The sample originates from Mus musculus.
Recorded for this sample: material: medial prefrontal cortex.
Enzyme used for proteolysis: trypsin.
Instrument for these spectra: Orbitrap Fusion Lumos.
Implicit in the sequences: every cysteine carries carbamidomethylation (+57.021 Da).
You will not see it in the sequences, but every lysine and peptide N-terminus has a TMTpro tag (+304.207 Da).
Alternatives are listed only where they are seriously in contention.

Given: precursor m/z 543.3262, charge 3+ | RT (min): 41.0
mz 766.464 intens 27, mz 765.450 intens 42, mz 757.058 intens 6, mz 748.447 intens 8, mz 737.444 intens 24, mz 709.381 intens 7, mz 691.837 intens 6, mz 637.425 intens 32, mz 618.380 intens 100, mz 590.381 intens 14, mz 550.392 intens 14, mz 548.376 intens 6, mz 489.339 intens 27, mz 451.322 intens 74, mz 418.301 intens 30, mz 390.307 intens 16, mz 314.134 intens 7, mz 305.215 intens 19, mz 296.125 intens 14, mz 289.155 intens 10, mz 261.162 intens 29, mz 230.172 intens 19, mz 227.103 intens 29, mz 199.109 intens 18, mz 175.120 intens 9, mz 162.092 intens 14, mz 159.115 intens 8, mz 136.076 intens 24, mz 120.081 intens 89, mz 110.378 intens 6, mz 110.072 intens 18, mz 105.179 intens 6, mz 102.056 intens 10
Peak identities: [(102.056, "imm. E"), (120.081, "imm. F"), (199.109, "internal PE-CO"), (227.103, "internal PE"), (296.125, "internal PES-H2O"), (305.215, "whole tag"), (314.134, "internal PES"), (390.307, "a1"), (418.301, "b1"), (451.322, "y1"), (489.339, "b2"), (550.392, "y2"), (590.381, "a3"), (618.380, "b3"), (637.425, "y3"), (765.450, "b4"), (766.464, "y4")]
Peptide call: IAEFPESVK, 0.99
Modifications: only the fixed ones | Formula: C63[13C]14H124N12[15N]4O21 | Theoretical neutral mass: 1626.9478 Da | Precursor error: +5.5 ppm | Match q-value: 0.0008 | Protein's organism: Mus musculus